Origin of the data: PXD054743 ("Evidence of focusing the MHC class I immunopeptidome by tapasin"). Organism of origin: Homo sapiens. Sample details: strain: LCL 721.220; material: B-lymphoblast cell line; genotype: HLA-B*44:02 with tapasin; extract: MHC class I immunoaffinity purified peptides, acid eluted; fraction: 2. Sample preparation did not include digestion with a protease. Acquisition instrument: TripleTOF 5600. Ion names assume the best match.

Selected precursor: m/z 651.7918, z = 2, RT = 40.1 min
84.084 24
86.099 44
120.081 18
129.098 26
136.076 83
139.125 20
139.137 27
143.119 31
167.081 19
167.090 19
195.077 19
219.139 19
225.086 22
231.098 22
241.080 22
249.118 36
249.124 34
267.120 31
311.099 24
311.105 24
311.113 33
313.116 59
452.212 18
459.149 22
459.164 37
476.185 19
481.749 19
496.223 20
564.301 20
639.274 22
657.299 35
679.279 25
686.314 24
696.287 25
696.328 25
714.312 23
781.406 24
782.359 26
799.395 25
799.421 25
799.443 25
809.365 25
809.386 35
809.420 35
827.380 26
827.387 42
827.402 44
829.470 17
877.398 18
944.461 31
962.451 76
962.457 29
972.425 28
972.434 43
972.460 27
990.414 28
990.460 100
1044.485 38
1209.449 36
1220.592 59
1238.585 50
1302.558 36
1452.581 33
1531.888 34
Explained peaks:
imm L/I	86.099
imm F	120.081
imm Y	136.076
a2	231.098
b2-18	241.080
y2-64	249.124
y2	313.116
y3	476.185
b5-18	639.274
b5	657.299
a6	686.314
b6	714.312
b7-18	809.386
b7	827.402
b8-18	972.460
b8	990.460
y8	1044.485
Best match: EEQNRGIYM(+15.99)F
Confidence: 99%
Competing matches: -
Elemental formula: C56H83N15O19S | Calculated monoisotopic mass: 1301.5710 Da | Precursor error: -1.5 ppm | Backbone bonds with an ion: 5 of 9 | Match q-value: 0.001 | Protein's organism: Homo sapiens | Precursor neutral mass: 1301.569 Da | Residues whose order the peaks leave open: Q3-R5, M9-F10